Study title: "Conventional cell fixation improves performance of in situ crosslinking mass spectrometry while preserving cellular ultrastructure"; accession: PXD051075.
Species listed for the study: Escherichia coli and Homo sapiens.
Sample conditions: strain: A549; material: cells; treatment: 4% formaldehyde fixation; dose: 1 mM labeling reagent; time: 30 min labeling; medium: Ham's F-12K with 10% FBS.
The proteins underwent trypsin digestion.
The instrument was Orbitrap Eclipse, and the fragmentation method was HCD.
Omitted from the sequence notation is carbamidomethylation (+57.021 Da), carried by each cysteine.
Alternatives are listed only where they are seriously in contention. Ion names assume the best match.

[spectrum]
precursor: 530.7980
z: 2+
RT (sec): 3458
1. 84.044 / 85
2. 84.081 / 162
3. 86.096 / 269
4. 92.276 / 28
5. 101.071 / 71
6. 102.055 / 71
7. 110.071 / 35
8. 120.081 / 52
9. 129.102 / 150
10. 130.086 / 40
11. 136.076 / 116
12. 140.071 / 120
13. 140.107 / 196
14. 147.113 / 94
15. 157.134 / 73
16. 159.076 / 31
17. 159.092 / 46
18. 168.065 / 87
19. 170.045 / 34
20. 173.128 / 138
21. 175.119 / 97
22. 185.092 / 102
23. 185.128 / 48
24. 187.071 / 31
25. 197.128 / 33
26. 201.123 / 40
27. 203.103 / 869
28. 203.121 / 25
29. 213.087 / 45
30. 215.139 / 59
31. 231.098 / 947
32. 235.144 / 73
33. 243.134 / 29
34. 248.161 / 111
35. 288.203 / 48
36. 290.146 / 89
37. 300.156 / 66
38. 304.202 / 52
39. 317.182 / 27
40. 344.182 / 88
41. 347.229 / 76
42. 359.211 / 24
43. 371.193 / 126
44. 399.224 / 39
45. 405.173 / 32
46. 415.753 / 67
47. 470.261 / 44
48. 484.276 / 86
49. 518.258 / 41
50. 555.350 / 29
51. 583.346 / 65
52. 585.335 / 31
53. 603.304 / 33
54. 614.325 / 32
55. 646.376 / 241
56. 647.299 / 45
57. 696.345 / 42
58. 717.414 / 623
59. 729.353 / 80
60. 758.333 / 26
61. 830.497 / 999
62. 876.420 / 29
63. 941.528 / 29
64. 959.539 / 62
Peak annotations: imm. E-18 = 84.044, imm. K-17 = 84.081, imm. L/I = 86.096, imm. E = 102.055, y1-18 = 129.102, y1-17 = 130.086, y1 = 147.113, LA-28 internal = 157.134, AD-28 internal = 159.076, VT-28 internal = 173.128, LA internal = 185.128, AD internal = 187.071, VT internal = 201.123, a2 = 203.103, b2-18 = 213.087, EL-28 internal = 215.139, b2 = 231.098, EL internal = 243.134, y2 = 248.161, DK(+56.03) internal = 300.156, b3 = 344.182, y3 = 347.229, y6^2 = 359.211, ADK(+56.03) internal = 371.193, DK(+56.03)V internal = 399.224, y7^2 = 415.753, ADK(+56.03)V internal = 470.261, LADK(+56.03) internal = 484.276, y5 = 646.376, y6 = 717.414, y7 = 830.497, y8-18 = 941.528, y8 = 959.539
Peptide candidates: {"TELADK(+56.03)VTK": "90%"}
PTMs: propionylation on K6
Formula: C46H81N11O17
Calculated monoisotopic mass: 1059.5812 Da
Matched intensity: 76%
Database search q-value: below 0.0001
Protein's organism: Homo sapiens
Residues whose order the peaks leave open: D5-K6